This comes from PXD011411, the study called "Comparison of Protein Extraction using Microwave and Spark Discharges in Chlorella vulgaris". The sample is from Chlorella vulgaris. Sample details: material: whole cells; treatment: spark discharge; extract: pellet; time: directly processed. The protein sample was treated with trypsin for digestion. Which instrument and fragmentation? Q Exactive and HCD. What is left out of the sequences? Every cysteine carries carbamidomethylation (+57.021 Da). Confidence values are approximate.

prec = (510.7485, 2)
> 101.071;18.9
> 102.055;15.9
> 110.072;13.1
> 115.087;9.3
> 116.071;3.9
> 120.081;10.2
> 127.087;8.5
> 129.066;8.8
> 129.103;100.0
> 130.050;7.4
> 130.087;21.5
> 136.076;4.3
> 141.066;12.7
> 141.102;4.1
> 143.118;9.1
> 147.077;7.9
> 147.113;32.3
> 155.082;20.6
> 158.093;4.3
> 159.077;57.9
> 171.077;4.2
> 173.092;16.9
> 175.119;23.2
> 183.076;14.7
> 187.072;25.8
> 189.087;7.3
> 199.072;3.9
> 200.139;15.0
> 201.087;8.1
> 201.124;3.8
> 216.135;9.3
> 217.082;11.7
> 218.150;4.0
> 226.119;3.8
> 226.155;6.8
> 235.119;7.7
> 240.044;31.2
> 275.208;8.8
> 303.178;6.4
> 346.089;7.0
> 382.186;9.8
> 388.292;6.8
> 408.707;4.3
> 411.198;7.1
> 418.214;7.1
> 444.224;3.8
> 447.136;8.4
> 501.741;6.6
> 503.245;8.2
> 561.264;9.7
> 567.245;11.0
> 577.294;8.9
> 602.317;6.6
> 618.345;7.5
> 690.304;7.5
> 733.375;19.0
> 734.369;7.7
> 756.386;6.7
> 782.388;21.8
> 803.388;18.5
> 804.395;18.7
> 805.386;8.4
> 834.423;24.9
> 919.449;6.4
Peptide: DATDDDLKK, 90%
Modified residues: none | Theoretical neutral mass: 1019.4771 Da | Precursor mass error: +5.2 ppm | Bond coverage: 6 of 8 | Precursor neutral mass: 1019.482 Da | Order taken from the database: D1-A2
Annotated peaks: 129.103 (y1-18) | 130.087 (y1-17) | 147.113 (y1) | 159.077 (a2) | 187.072 (b2) | 275.208 (y2) | 346.089 (internal-DDD) | 388.292 (y3) | 408.707 (y7-18^2+) | 444.224 (y8-18^2+) | 447.136 (internal-TDDD) | 501.741 (precursor-18^2+) | 618.345 (y5) | 733.375 (y6) | 834.423 (y7)